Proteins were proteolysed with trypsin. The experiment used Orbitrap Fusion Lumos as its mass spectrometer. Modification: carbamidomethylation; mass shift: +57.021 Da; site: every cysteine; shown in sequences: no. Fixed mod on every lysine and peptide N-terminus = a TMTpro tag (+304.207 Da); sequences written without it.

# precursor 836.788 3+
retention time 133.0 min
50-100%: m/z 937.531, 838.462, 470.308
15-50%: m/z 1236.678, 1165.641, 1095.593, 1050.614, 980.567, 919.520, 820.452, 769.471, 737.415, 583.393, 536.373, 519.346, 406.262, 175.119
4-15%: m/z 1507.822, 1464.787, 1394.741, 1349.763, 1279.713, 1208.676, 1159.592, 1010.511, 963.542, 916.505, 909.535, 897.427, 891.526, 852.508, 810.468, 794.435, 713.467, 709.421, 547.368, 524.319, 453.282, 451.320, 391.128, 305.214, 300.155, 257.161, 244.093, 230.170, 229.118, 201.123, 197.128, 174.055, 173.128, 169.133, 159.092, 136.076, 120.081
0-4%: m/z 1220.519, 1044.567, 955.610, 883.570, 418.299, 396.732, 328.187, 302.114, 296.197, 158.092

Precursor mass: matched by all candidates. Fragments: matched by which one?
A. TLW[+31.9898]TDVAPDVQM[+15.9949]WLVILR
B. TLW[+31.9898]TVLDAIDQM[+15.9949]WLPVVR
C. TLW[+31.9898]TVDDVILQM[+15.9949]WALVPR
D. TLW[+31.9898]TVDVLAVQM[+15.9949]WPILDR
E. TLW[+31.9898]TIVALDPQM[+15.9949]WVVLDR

B = TLW[+31.9898]TVLDAIDQM[+15.9949]WLPVVR.

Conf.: 90%
Fragment annotation:
mz,ion
175.119,y1
470.308,y4
583.393,y5
769.471,y6
916.505,y7
1044.567,y8
1159.592,y9
406.262,b1
519.346,b2
737.415,b3
838.462,b4
937.531,b5
1050.614,b6
1165.641,b7
1236.678,b8
1349.763,b9
1464.787,b10
158.092,y1-NH3
257.161,y2-NH3
453.282,y4-NH3
852.508,y7-CH4SO
980.567,y8-CH4SO
1095.593,y9-CH4SO
1279.713,y11-CH4SO
1394.741,y12-CH4SO
1507.822,y13-CH4SO
820.452,b4-H2O
919.520,b5-H2O
709.421,a3
810.468,a4
909.535,a5
1208.676,a8
169.133,int(PV-CO)
173.128,int(TV-CO)
197.128,int(PV)
201.123,int(TV)
229.118,int(LD)
244.093,int(DQ)
296.197,int(PVV)
300.155,int(LDA)
328.187,int(VLD)
391.128,int(DQM[+15.9949])
159.092,immonium W
305.214,tag ion